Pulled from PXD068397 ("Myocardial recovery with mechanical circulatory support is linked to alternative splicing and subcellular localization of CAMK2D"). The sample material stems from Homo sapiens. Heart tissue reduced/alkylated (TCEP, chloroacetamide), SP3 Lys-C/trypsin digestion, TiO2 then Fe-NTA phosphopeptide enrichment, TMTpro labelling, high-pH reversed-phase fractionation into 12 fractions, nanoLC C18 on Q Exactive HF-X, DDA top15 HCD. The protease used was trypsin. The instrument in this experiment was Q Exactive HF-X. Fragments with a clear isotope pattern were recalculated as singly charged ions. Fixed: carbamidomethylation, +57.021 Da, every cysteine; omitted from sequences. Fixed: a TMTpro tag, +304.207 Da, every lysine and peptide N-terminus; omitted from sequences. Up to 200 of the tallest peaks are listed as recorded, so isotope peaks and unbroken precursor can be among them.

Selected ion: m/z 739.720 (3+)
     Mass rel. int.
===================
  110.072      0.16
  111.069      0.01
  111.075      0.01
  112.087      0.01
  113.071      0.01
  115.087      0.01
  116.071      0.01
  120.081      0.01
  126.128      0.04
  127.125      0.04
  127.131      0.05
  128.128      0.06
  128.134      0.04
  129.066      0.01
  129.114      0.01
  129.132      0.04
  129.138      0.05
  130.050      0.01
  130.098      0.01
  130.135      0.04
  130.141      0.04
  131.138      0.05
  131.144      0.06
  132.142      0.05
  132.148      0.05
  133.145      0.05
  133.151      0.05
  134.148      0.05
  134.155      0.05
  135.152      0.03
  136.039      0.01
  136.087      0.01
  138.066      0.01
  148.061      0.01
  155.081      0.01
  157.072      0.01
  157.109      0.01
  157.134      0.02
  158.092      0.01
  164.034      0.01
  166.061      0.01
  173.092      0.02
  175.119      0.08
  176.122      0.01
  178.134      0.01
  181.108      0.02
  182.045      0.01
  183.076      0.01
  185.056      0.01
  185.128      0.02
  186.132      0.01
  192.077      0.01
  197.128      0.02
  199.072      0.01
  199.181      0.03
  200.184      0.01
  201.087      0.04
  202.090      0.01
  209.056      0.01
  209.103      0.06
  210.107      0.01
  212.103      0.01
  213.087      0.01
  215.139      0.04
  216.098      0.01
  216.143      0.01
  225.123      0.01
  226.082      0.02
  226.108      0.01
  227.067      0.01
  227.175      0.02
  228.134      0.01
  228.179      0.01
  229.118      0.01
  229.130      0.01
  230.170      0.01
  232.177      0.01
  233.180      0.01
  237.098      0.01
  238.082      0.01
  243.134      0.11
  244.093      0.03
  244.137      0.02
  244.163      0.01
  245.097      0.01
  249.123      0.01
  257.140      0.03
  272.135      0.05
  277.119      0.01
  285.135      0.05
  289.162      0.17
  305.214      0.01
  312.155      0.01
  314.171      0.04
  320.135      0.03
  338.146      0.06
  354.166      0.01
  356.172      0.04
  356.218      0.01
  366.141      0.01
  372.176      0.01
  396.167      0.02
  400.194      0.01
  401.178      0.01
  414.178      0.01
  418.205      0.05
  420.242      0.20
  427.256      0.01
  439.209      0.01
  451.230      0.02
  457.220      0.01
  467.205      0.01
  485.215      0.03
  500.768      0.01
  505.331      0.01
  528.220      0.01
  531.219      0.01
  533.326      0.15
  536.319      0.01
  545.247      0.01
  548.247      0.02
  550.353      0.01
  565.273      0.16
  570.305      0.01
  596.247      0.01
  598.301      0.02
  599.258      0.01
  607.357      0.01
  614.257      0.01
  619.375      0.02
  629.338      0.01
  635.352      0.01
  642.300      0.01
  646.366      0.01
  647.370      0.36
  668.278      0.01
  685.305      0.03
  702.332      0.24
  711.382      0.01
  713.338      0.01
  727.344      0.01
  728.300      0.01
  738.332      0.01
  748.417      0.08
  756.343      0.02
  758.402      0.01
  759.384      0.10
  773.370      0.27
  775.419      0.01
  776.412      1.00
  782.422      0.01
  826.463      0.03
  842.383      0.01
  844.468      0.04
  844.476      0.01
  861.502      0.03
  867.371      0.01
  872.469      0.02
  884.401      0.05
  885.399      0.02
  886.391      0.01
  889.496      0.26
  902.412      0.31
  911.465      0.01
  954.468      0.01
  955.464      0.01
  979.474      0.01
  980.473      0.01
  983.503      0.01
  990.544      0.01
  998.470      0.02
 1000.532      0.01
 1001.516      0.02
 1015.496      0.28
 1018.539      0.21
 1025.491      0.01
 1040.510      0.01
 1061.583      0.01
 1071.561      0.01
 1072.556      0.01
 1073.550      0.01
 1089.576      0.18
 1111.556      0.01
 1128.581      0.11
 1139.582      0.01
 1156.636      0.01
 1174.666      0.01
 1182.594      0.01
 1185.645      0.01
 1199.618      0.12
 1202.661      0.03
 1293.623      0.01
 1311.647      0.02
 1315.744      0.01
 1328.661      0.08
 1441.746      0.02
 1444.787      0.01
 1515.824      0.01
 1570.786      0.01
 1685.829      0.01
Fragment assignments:
y1	175.119
y2	289.162
y3	418.205
y4	565.273
y5	702.332
y6	773.370
y7	902.412
y8	1015.496
y9	1128.581
y10	1199.618
y11	1328.661
y12	1441.746
y13	1570.786
b1	420.242
b2	533.326
b3	647.370
b4	776.412
b5	889.496
b6	1018.539
b7	1089.576
b8	1202.661
b9	1315.744
b10	1444.787
b11	1515.824
y1-H2O	157.109
y1-NH3	158.092
y2-NH3	272.135
y3-H2O	400.194
y3-NH3	401.178
y4-NH3	548.247
y5-NH3	685.305
y6-NH3	756.343
y7-H2O	884.401
y8-NH3	998.470
y9-NH3	1111.556
y10-NH3	1182.594
b4-H2O	758.402
b4-NH3	759.384
b5-NH3	872.469
b6-H2O	1000.532
b6-NH3	1001.516
b7-H2O	1071.561
a2	505.331
a3	619.375
a4	748.417
a5	861.502
a6	990.544
a7	1061.583
a8	1174.666
internal-AL-CO	157.134
internal-Q(+0.98)A-CO	173.092
internal-AH-CO	181.108
internal-AL	185.128
internal-LI-CO	199.181
internal-Q(+0.98)A	201.087
internal-AH	209.103
internal-EL-CO	215.139
internal-NE-CO	216.098
internal-EL-H2O	225.123
internal-NE-H2O	226.082
internal-LI	227.175
internal-LN	228.134
internal-EL	243.134
internal-NE	244.093
internal-FE-CO	249.123
internal-HF-CO	257.140
internal-FE	277.119
internal-HF	285.135
internal-LQ(+0.98)A	314.171
internal-EAH-H2O	320.135
internal-EAH	338.146
internal-ELQ(+0.98)-H2O	354.166
internal-AHF	356.172
internal-LIE	356.218
internal-ELQ(+0.98)	372.176
internal-HFE-H2O	396.167
internal-HFE	414.178
internal-LQ(+0.98)AL	427.256
internal-IEAH	451.230
internal-EAHF	485.215
internal-HFEN	528.220
H immonium	110.072
R-NH3 immonium	112.087
F immonium	120.081
R immonium	129.114
intact tag	305.214
reporter	126.128
reporter	127.125
reporter	127.131
reporter	128.128
reporter	128.134
reporter	129.132
reporter	129.138
reporter	130.135
reporter	130.141
reporter	131.138
reporter	131.144
reporter	132.142
reporter	132.148
reporter	133.145
reporter	133.151
reporter	134.148
reporter	134.155
reporter	135.152
H immonium M+1	111.075
y1 M+1	176.122
internal-AL M+1	186.132
internal-LI-CO M+1	200.184
internal-Q(+0.98)A M+1	202.090
internal-AH M+1	210.107
internal-EL-CO M+1	216.143
internal-LI M+1	228.179
internal-EL M+1	244.137
internal-NE M+1	245.097
y7-H2O M+1	885.399
b7-H2O M+1	1072.556
b7-H2O M+2	1073.550
ID: DLNELQ(+0.98)ALIEAHFENR (99%)
Intensity explained: 92%
Backbone bonds with an ion: 15 of 15
Taxon: Homo sapiens
Order taken from the database: none